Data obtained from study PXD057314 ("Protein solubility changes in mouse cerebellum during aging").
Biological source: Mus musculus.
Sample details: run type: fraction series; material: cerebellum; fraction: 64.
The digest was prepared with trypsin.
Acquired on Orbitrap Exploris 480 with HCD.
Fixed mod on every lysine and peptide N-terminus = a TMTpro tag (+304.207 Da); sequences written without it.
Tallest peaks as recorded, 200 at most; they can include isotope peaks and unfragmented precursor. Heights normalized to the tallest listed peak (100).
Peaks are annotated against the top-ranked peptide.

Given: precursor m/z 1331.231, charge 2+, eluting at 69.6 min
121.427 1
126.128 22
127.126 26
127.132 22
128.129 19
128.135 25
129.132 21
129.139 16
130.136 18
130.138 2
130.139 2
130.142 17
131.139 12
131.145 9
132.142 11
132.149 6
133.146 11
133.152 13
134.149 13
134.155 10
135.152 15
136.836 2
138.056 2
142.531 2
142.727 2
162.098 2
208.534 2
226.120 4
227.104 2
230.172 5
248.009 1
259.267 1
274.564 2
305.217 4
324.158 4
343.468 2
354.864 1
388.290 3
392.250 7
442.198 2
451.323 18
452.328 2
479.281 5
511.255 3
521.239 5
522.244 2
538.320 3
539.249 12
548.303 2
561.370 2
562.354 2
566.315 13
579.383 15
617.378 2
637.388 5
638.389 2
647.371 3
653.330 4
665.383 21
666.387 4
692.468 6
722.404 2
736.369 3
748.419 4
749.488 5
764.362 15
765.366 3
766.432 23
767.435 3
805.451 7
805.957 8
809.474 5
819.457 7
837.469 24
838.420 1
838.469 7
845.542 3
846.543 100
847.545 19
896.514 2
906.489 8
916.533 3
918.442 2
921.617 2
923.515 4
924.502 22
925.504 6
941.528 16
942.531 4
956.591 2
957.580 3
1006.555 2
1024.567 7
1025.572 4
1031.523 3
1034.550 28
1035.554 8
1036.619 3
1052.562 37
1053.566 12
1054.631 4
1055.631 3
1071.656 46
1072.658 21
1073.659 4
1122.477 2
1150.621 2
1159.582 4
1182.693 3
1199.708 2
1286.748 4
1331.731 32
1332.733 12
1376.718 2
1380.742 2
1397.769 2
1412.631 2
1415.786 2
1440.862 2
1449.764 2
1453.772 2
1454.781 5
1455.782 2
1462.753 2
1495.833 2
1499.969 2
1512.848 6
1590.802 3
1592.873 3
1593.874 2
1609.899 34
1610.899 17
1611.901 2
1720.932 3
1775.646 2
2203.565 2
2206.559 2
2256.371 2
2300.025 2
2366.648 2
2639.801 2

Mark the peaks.
126.128 reporter
127.126 reporter
127.132 reporter
128.129 reporter
128.135 reporter
129.132 reporter
129.139 reporter
130.136 reporter
130.138 reporter
130.139 reporter
130.142 reporter
131.139 reporter
131.145 reporter
132.142 reporter
132.149 reporter
133.146 reporter
133.152 reporter
134.149 reporter
134.155 reporter
135.152 reporter
226.120 internal QP
227.104 internal PE
305.217 tag ion
324.158 internal PPE
392.250 b1
442.198 internal PESQ
451.323 y1
452.328 y1 M+1
479.281 b2
538.320 a3
539.249 internal PPESQ
548.303 b3-H2O
561.370 y2-H2O
562.354 y2-NH3
566.315 b3
579.383 y2
637.388 a4
638.389 a4 M+1
647.371 b4-H2O
665.383 b4
666.387 b4 M+1
692.468 y3
748.419 b5-H2O
749.488 y4
766.432 b5
767.435 b5 M+1
805.451 y12^2
805.957 y12^2 M+1
809.474 a6
819.457 b6-H2O
837.469 b6
838.469 b6 M+1
846.543 y5
847.545 y5 M+1
906.489 b7-H2O
924.502 b7
925.504 b7 M+1
957.580 y6-NH3
1024.567 a8
1025.572 a8 M+1
1034.550 b8-H2O
1035.554 b8-H2O M+1
1052.562 b8
1053.566 b8 M+1
1054.631 y7-NH3
1055.631 y7-NH3 M+1
1071.656 y7
1072.658 y7 M+1
1073.659 y7 M+2
1182.693 y8-NH3
1199.708 y8
1286.748 y9
1397.769 y10-H2O
1415.786 y10
1462.753 b12
1512.848 y11
1590.802 b13
1592.873 y12-NH3
1593.874 y12-NH3 M+1
1609.899 y12
1610.899 y12 M+1
1611.901 y12 M+2
1720.932 y13-NH3

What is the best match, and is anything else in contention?
- SSSVTASQPPESQPQPGLQK (confidence 0.99)

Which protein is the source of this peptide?
Protein PRRC2B (Prrc2b, Q7TPM1), residues 98 to 117.